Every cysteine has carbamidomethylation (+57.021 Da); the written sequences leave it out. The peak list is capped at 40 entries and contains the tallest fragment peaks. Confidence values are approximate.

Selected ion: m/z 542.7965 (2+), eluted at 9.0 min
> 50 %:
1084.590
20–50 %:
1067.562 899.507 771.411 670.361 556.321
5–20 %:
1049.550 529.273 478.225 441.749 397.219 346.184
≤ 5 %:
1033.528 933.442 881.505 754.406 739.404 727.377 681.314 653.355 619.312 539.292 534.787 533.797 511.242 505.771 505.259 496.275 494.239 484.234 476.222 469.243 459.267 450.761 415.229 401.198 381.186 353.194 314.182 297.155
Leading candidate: GQKTNPIGNR
Conf.: very strong
Alternatives: nothing close
Modified residues: none
Chemical formula: C44H77N17O15
Bonds covered: 6 of 9
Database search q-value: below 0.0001
Source protein: Small ribosomal subunit protein uS3 (rpsC, A5FMZ4)
Residues: 2-11
Protein's organism: Flavobacterium johnsoniae
Residues whose order the peaks leave open: G1-Q2, G8-R10
Annotated peaks:
297.155	b3-NH3
314.182	b3
346.184	y3
397.219	b4-H2O
415.229	b4
441.749	y8-NH3^2
459.267	y4
505.771	y9-NH3^2
529.273	b5
533.797	parent-H2O^2
539.292	y5-NH3
556.321	y5
670.361	y6
739.404	b7
771.411	y7
881.505	y8-H2O
899.507	y8
1084.590	parent

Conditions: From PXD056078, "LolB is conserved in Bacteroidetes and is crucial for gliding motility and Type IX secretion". In terms of species, the sample is from Flavobacterium johnsoniae. Cleaved with trypsin. Instrument for these spectra: timsTOF Pro.